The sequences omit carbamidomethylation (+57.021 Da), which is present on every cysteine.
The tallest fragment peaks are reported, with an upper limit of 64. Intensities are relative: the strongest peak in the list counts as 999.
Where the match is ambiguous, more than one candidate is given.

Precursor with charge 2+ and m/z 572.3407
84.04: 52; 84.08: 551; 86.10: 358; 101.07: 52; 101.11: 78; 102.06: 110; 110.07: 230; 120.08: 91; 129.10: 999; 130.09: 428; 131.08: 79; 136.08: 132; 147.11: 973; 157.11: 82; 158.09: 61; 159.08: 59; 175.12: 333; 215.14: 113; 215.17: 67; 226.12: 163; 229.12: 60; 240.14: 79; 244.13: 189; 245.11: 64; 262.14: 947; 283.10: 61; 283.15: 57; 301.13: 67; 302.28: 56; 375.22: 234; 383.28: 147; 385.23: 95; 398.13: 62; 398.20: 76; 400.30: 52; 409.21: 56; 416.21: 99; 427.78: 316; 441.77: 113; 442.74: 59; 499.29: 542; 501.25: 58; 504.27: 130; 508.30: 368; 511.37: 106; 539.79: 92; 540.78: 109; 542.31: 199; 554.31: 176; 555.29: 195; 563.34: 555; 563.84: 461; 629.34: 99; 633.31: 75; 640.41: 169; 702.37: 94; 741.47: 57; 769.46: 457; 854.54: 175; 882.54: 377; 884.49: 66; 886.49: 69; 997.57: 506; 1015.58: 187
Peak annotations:
147.11: y1 +K
262.14: y2 +D
375.22: y3 +I
504.27: y4 +E
633.31: y5 +E
383.28: b3 +RLL
511.37: b4 +K
640.41: b5 +E
769.46: b6 +E
385.23: b6(2+)
882.54: b7 +I
441.77: b7(2+)
997.57: b8 +D
499.29: b8(2+)
129.10: y1-18
130.09: y1-17
244.13: y2-18
245.11: y2-17
741.47: a6
854.54: a7
229.12: internal-ID
84.04: E-18 immonium
84.08: K-17 immonium
86.10: L/I immonium
101.11: K immonium
102.06: E immonium
Interpretation: RLLKEEIDK 0.99
PTMs: none
Monoisotopic mass: 1142.6659 Da
Share of listed intensity explained: 60%
Cleavages seen: 6 of 8
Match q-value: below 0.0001
Protein: NAD(P)-binding domain-containing protein (Esi_0120_0054, D7FIH3)
Location: 622-630
Taxon: Ectocarpus siliculosus
Measured neutral mass: 1142.667 Da
Order taken from the database: R1-L3

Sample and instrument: Organism(s): Ectocarpus siliculosus. Sample details: strain: Ec32; material: histones from isolated nuclei; extract: acid-extracted histones, SDS-PAGE gel band, protease digest. Proteins were proteolysed with trypsin. Acquisition: HCD on Q Exactive HF-X.